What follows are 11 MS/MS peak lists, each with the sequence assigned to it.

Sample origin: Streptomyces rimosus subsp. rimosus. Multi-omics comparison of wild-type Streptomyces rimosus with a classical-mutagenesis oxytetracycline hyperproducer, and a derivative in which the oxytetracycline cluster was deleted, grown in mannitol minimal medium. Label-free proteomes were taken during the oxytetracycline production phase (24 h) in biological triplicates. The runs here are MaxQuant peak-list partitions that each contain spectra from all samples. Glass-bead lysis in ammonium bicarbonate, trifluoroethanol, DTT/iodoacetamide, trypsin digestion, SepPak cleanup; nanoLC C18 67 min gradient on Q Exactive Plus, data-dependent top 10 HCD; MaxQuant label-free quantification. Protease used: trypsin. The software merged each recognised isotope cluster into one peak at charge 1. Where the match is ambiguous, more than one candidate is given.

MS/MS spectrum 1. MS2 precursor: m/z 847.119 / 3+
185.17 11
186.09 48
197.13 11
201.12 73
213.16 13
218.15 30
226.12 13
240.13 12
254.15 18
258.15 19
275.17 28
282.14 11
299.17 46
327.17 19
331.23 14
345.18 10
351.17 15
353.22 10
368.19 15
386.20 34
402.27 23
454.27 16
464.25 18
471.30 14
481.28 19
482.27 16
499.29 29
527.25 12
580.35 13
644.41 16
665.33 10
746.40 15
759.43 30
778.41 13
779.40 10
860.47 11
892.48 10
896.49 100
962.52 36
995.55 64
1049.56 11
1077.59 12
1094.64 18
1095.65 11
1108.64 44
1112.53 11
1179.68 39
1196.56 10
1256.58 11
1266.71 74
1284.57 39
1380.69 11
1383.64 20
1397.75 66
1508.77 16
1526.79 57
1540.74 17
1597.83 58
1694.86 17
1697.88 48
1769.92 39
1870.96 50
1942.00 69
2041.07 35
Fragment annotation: y2 +AK = 218.15, y3 +L = 331.23, y4 +A = 402.27, y6 +EI = 644.41, y7 +D = 759.43, y8 +H = 896.49, y9 +V = 995.55, y10 +L = 1108.64, y11 +A = 1179.68, y12 +S = 1266.71, y13 +M = 1397.75, y14 +E = 1526.79, y15 +A = 1597.83, y17 +AT = 1769.92, y18 +T = 1870.96, y19 +A = 1942.00, y20 +V = 2041.07, y21 2+ +L = 1077.59, b2 +SL = 201.12, b3 +G = 258.15, b4 +Q = 386.20, b5 +L = 499.29, y14-H2O = 1508.77, b3-H2O = 240.13, b4-H2O = 368.19, b5-H2O = 481.28, b5-NH3 = 482.27, b6-H2O = 580.35, a5 = 471.30, int(LV-CO) = 185.17, int(GQ) = 186.09, int(LV) = 213.16, int(LGQ) = 299.17, int(ATAT) = 345.18
Potential peptides: {"SLGQLVATATAEMSALVHDEIALAK": "99%"}
Intensity explained: 71% | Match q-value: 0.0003 | Protein's organism: Streptomyces rimosus | Neutral mass: 2538.335 Da

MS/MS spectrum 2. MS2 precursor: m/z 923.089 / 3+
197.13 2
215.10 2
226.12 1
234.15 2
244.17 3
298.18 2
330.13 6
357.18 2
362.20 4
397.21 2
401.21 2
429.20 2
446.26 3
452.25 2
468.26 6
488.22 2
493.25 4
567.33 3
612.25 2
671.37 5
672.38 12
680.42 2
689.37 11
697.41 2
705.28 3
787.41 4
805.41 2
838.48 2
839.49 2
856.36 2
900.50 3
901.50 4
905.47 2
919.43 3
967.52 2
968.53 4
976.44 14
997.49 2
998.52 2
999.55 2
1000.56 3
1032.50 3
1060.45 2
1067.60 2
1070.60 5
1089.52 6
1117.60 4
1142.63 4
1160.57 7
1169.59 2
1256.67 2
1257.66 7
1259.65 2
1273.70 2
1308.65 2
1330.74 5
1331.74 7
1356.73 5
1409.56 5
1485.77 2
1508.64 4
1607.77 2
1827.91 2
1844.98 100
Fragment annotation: y2 +SK = 234.15, y4 +GA = 362.20, y5 +M = 493.25, y7 +PV = 689.37, y9 +DD = 919.43, y10 +G = 976.44, y11 +L = 1089.52, y12 +A = 1160.57, y13 +V = 1259.65, b14 = 1409.56, b14 2+ = 705.28, b15 +V = 1508.64, int(ALGD) = 357.18, int(SDVV) = 401.21
Potential peptides: {"ADYGFGTEHGTASDVVALGDDPVMGASK": "90%"}
Intensity explained: 21% | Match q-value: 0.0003 | Protein's organism: Streptomyces rimosus | Neutral mass: 2766.245 Da

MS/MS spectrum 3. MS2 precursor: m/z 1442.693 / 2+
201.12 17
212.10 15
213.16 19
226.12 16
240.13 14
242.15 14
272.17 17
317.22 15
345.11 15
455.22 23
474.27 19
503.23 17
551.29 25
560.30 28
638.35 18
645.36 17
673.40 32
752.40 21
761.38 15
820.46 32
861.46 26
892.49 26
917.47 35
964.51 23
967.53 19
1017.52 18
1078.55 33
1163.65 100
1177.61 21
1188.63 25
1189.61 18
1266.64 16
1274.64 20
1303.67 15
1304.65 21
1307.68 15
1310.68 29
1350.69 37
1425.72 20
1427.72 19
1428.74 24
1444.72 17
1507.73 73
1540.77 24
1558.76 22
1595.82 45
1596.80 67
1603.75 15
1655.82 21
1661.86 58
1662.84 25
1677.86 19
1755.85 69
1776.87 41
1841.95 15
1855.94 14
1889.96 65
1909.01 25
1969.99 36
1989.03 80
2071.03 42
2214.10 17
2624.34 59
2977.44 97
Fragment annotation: y4 = 474.27, y7 +ATD = 761.38, y9 +GV = 917.47, y12 +TAV = 1188.63, y13 +D = 1303.67, y15 +GF = 1507.73, y17 +TF = 1755.85, y19 +DV = 1969.99, y20 +T = 2071.03
Potential peptides: {"TIDNDIAATDVTFGFDTAVGVATDALDR": "90%"}
Intensity explained: 17% | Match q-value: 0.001 | Protein's organism: Streptomyces rimosus | Neutral mass: 2883.371 Da
Further peaks fit a co-eluting peptide: FYTSEGNYDLVGNNFPVFFIQDGIK, 2+, precursor 1442.70. Ions: y3 = 317.22, y5 = 560.30, y7 = 820.46, y8 = 967.53, y10 = 1163.65, y14 = 1595.82

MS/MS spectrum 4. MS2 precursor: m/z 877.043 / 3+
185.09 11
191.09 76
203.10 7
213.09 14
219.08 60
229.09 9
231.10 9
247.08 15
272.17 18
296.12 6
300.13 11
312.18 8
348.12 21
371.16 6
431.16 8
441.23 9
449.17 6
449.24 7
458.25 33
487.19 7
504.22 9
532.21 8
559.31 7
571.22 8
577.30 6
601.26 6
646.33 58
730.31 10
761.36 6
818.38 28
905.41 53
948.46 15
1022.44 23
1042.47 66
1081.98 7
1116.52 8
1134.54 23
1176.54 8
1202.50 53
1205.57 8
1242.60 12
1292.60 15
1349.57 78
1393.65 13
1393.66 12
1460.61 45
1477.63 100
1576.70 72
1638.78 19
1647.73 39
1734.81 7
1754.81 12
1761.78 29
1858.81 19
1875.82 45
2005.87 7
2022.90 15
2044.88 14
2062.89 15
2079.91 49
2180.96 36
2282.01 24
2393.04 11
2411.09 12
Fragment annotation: y3 +PWR = 458.25, y4 +T = 559.31, y5 +S = 646.33, y6 +D = 761.36, y7 +G = 818.38, y8 +S = 905.41, y9 +H = 1042.47, y10 +C(+57.02) = 1202.50, y11 +F = 1349.57, y12 +Q = 1477.63, y13 +V = 1576.70, y14 +A = 1647.73, y15 +N = 1761.78, y16 +N = 1875.82, y17 +F = 2022.90, y18 +G = 2079.91, y19 +T = 2180.96, y20 +T = 2282.01, b2 +SM = 219.08, b3 +E = 348.12, b4 +T = 449.17, y3-NH3 = 441.23, y12-NH3 = 1460.61, y12-H2O 2+ = 730.31, y16-NH3 = 1858.81, y17-NH3 = 2005.87, y18-NH3 = 2062.89, y19-H2O 2+ = 1081.98, y21-H2O = 2393.04, b4-H2O = 431.16, b5-H2O = 532.21, a2 = 191.09, int(TT-H2O) = 185.09, int(TT) = 203.10, int(ET-H2O) = 213.09, int(NN) = 229.09, int(ET) = 231.10, int(NNA) = 300.13
Potential peptides: {"SMETTGFNNAVQFC(+57.02)HSGDSTPWR": "99%"}
Intensity explained: 79% | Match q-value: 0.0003 | Protein's organism: Streptomyces rimosus | Neutral mass: 2628.107 Da

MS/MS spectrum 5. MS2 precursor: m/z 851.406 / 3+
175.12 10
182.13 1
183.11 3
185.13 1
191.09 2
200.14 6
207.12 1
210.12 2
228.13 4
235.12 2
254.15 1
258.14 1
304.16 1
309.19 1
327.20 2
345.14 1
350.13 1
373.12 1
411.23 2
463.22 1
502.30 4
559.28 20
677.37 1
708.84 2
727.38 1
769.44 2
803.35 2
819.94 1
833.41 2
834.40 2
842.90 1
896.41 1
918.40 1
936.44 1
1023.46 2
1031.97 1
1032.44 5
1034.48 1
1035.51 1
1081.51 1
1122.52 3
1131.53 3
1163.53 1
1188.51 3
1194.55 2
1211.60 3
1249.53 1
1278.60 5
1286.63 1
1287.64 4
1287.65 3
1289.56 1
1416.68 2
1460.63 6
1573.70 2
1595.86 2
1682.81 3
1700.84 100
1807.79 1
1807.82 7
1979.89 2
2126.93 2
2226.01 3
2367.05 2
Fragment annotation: y1 +R = 175.12, y5 = 559.28, y7 +ED = 803.35, y8 +D = 918.40, y9 +N = 1032.44, y11 +GV = 1188.51, y12 +T = 1289.56, y14 +GN = 1460.63, y15 +I = 1573.70, y17 +PH = 1807.82, y19 +TA = 1979.89, y20 +M(+15.99) = 2126.93, y21 +V = 2226.01, b2 +QV = 228.13, b3 +V = 327.20, b2-H2O = 210.12, b3-H2O = 309.19, b7-H2O = 727.38, a2 = 200.14, int(TGV) = 258.14
Potential peptides: {"QVVVM(+15.99)TAPHIGNTGVNDEDPESAR": "99%"}
Intensity explained: 31% | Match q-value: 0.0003 | Protein's organism: Streptomyces rimosus | Neutral mass: 2551.196 Da

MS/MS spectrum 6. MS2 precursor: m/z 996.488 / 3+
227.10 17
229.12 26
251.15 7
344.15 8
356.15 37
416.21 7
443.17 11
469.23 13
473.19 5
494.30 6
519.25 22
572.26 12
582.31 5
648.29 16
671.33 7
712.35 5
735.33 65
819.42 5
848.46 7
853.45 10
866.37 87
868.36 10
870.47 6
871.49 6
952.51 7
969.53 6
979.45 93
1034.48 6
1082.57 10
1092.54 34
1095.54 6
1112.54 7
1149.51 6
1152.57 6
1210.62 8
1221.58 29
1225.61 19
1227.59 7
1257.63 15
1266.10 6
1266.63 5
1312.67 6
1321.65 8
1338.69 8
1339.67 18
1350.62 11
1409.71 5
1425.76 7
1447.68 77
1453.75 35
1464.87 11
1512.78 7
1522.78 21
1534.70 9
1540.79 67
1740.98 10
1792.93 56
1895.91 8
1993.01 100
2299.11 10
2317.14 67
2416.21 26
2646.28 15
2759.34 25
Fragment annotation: y4 = 519.25, y5 +E = 648.29, y6 +S = 735.33, y7 +M = 866.37, y8 +L = 979.45, y9 +I = 1092.54, y10 +E = 1221.58, y11 +E = 1350.62, y12 +P = 1447.68, y13 +S = 1534.70, y20 = 2317.14, y21 +V = 2416.21, y22 2+ +D = 1266.10, y23 +D = 2646.28, y24 +L = 2759.34, b2 +VE = 229.12, b5 +LDD = 572.26, b6 +V = 671.33, b13 = 1453.75, b14 +S = 1540.79, b15 2+ +P = 819.42, b17 +EE = 1895.91, y20-H2O = 2299.11, b14-H2O = 1522.78, a13 = 1425.76, int(PE) = 227.10, int(LDD) = 344.15, int(PEE) = 356.15, int(PEEI) = 469.23, int(ELDD) = 473.19
Potential peptides: {"VELDDVPLRDSTLSPEEILMSESQER": "99%"}
Intensity explained: 67% | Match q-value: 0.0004 | Protein's organism: Streptomyces rimosus | Neutral mass: 2986.442 Da

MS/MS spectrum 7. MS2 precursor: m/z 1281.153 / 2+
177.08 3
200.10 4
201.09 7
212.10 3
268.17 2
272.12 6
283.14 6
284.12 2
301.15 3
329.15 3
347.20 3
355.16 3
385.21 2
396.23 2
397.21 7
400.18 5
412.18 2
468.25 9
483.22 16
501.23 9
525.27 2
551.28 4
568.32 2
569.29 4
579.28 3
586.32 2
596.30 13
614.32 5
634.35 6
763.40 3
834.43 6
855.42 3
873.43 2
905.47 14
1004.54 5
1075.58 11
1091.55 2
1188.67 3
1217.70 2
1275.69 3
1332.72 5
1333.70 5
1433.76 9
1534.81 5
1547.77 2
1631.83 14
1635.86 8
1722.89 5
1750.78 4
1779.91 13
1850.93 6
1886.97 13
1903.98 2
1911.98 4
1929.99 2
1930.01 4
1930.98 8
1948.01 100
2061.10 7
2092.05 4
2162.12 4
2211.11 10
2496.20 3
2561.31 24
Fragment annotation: y3 +ATR = 347.20, y6 +STV = 634.35, y7 +E = 763.40, y8 +A = 834.43, y9 +A = 905.47, y10 +V = 1004.54, y11 +A = 1075.58, y12 +I = 1188.67, y13 +S = 1275.69, y14 +G = 1332.72, y15 +T = 1433.76, y16 +T = 1534.81, y17 +T = 1635.86, y18 +S = 1722.89, y19 +G = 1779.91, y20 +A = 1850.93, y21 +P = 1948.01, y22 +I = 2061.10, y23 +T = 2162.12, b2 +AE = 201.09, b3 +A = 272.12, b4 +Q = 400.18, b5 +T = 501.23, b6 +I = 614.32, y21-H2O = 1929.99, y21-NH3 = 1930.98, b5-H2O = 483.22, b6-H2O = 596.30, a6 = 586.32, prec = 2561.31, int(AQ) = 200.10, int(AQT-H2O) = 283.14, int(AQT) = 301.15, int(EAQ) = 329.15
Potential peptides: {"AEAQTIPAGSTTTGSIAVAAESTVATR": "99%"}
Intensity explained: 72% | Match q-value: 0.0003 | Protein's organism: Streptomyces rimosus | Neutral mass: 2560.291 Da

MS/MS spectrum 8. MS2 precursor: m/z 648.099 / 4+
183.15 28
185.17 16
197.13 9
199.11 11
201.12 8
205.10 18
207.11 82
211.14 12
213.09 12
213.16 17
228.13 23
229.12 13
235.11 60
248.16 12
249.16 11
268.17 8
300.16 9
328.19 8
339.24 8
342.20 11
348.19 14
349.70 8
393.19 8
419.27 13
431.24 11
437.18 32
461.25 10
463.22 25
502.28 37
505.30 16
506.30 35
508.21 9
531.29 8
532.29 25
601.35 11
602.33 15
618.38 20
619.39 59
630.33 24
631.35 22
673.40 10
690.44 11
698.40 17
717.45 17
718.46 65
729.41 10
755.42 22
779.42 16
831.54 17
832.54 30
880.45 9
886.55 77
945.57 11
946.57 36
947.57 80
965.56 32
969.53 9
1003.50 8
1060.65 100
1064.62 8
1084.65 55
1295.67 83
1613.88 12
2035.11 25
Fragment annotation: y4 = 431.24, y5 +A = 502.28, y6 +V = 601.35, y7 +P = 698.40, y7 2+ = 349.70, y8 +G = 755.42, y10 +PI = 965.56, y11 +V = 1064.62, b3 +GVA = 228.13
Potential peptides: {"GVALFDAATATDAAHLVPIGPVAANAR": "90%"}
Intensity explained: 11% | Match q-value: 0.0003 | Protein's organism: Streptomyces rimosus | Neutral mass: 2588.367 Da

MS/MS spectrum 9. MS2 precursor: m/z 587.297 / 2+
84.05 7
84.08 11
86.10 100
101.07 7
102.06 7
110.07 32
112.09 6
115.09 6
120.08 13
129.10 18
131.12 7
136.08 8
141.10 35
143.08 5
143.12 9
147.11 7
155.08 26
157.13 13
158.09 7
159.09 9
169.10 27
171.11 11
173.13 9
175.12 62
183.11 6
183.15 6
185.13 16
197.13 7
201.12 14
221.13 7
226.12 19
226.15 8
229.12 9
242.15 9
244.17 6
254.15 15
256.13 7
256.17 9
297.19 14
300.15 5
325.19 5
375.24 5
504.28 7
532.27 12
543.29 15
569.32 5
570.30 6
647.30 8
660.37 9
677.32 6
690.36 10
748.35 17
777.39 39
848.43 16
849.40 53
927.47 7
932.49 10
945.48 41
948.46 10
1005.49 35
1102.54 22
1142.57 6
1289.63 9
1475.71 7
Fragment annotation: y1 +R = 175.12, y3 +TV = 375.24, y4 +E = 504.28, y5 +W = 690.36, y6 +S = 777.39, y7 +A = 848.43, y8 +P = 945.48, b2 +LD = 229.12, y1-NH3 = 158.09, y8-H2O = 927.47, a2 = 201.12, int(PAS) = 256.13, immonium E-H2O = 84.05, immonium L/I = 86.10, immonium E = 102.06, immonium R-NH3 = 112.09, immonium W = 159.09
Potential peptides: {"LDPASWETVR": "99%"}
Intensity explained: 37% | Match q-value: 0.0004 | Protein's organism: Streptomyces rimosus | Neutral mass: 1172.579 Da

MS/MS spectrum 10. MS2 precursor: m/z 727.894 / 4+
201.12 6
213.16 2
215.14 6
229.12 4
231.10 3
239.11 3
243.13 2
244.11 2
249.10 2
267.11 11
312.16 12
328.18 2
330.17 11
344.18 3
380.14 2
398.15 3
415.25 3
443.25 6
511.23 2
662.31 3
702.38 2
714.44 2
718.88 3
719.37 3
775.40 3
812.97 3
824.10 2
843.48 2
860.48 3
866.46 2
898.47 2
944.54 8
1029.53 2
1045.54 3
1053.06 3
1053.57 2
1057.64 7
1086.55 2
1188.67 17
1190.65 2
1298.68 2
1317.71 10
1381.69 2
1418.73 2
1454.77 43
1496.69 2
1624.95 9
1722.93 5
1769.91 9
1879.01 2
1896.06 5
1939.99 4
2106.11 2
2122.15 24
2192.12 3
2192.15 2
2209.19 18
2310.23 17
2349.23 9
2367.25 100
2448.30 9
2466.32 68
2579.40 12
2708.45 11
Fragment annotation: y15 = 1624.95, y15 2+ = 812.97, y18 +GVD = 1896.06, y20 +PE = 2122.15, y21 +S = 2209.19, y22 +T = 2310.23, y23 +G = 2367.25, y24 +V = 2466.32, y25 +I = 2579.40, y25 3+ = 860.48, y26 +E = 2708.45, b2 +VT = 201.12, b3 +E = 330.17, b4 +I = 443.25, y16-NH3 = 1722.93, y21-NH3 = 2192.15, y23-H2O = 2349.23, y24-H2O = 2448.30, b3-H2O = 312.16, b9-H2O = 866.46, int(IV) = 213.16, int(TL) = 215.14, int(TE) = 231.10, int(EI) = 243.13, int(TEI) = 344.18
Potential peptides: {"VTEIVGTSPEGVDAAIRNGVQRAAQTLR": "90%"}
Intensity explained: 66% | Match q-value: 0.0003 | Protein's organism: Streptomyces rimosus | Neutral mass: 2907.547 Da

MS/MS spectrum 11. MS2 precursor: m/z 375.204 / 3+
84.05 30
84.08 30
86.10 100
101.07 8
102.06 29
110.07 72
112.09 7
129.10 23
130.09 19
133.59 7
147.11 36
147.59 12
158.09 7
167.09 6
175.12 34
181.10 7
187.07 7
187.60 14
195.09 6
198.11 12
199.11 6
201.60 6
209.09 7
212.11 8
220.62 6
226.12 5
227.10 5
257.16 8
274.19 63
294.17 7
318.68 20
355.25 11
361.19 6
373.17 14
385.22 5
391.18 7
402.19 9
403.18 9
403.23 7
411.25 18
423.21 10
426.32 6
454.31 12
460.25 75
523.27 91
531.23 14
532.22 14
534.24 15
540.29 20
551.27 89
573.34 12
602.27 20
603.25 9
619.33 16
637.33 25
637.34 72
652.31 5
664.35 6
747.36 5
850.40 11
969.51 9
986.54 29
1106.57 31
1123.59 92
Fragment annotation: y1 +R = 175.12, y2 +V = 274.19, y3 +E = 403.23, y4 +G = 460.25, y5 +L = 573.34, y8 +REQ = 986.54, b2 +HR = 294.17, b2 2+ = 147.59, b3 +E = 423.21, b3 2+ = 212.11, b4 +Q = 551.27, b5 +L = 664.35, b6 2+ +G = 361.19, y1-NH3 = 158.09, y2-NH3 = 257.16, y3-H2O = 385.22, y8-NH3 = 969.51, b4-NH3 = 534.24, a4 = 523.27, prec = 1123.59, int(GE) = 187.07, immonium E-H2O = 84.05, immonium L/I = 86.10, immonium Q = 101.07, immonium E = 102.06, immonium H = 110.07, immonium R-NH3 = 112.09
Potential peptides: {"HREQLGEVR": "99%"}
Intensity explained: 61% | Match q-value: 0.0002 | Protein's organism: Streptomyces rimosus | Neutral mass: 1122.590 Da